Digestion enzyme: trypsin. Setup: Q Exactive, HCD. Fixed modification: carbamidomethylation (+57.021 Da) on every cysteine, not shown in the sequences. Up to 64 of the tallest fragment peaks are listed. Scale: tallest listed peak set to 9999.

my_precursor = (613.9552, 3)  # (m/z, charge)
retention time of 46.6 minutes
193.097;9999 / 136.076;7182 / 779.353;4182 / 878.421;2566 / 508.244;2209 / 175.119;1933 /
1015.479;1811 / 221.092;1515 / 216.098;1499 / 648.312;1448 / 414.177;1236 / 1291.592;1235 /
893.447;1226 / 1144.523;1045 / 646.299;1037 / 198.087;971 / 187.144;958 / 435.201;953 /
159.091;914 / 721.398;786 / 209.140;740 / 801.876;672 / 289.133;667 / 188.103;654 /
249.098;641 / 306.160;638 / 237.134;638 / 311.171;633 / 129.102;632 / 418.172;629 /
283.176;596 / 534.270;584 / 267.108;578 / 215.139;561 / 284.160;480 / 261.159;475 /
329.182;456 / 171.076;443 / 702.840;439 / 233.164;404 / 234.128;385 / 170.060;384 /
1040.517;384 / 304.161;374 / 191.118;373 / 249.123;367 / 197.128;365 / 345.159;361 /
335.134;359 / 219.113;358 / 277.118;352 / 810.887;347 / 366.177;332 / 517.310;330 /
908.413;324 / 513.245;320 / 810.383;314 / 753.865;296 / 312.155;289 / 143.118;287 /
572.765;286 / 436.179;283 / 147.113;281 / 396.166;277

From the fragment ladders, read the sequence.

For the precursor at m/z 613.9552 in charge state 3+, the neutral mass is 1838.844 Da.

For the y series, read from the C-terminus and start from water plus a proton (19.018):
y1 175.119: +156.101 = R
y2 304.161: +129.042 = E
y3 435.201: +131.040 = M
y4 534.270: +99.069 = V
y5 648.312: +114.042 = N
y6 779.353: +131.041 = M
y7 878.421: +99.068 = V
y8 1015.479: +137.058 = H
y9 1144.523: +129.044 = E
y10 1291.592: +147.069 = F
Taking the last y ion from MH+ leaves 548.26 = a gap, not read here

In the b series, reading runs from the N-terminus and begins at a proton (1.007):
b2 221.092: +220.085 = a gap, perhaps G + Y
b3 335.134: +114.042 = N
b4 436.179: +101.045 = T

Joining the ladders at b 436.179 and y 1291.592: 113.09 = L/I

That gives <220.085>NTLFEHVMNVMER; these steps do not settle the rest. Leu and Ile weigh the same, so both are written L.

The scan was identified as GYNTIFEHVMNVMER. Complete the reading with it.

GY weighs 220.085, for the gap of 220.085.
Peptide mass: 1838.844 Da (calculated).

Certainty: 99%
What each peak is: 175.119 = y1, 304.161 = y2, 435.201 = y3, 534.270 = y4, 648.312 = y5, 779.353 = y6, 878.421 = y7, 1015.479 = y8, 508.244 = y8++, 1144.523 = y9, 572.765 = y9++, 1291.592 = y10, 646.299 = y10++, 702.840 = y11++, 810.383 = y13++, 221.092 = b2, 335.134 = b3, 436.179 = b4, 801.876 = y13-NH3++, 418.172 = b4-H2O, 193.097 = a2, 187.144 = int. TI-CO, 188.103 = int. NT-CO, 197.128 = int. TI-H2O, 198.087 = int. NT-H2O, 209.140 = int. HV-CO, 215.139 = int. TI, 216.098 = int. NT, 233.164 = int. IF-CO, 237.134 = int. HV, 249.098 = int. EH-H2O, 249.123 = int. FE-CO, 261.159 = int. IF, 267.108 = int. EH, 277.118 = int. FE, 311.171 = int. NTI-H2O, 329.182 = int. NTI, 345.159 = int. VMN, 366.177 = int. EHV, 396.166 = int. FEH-H2O, 414.177 = int. FEH, 513.245 = int. FEHV, 136.076 = Y immonium, 810.887 = y13++ iso1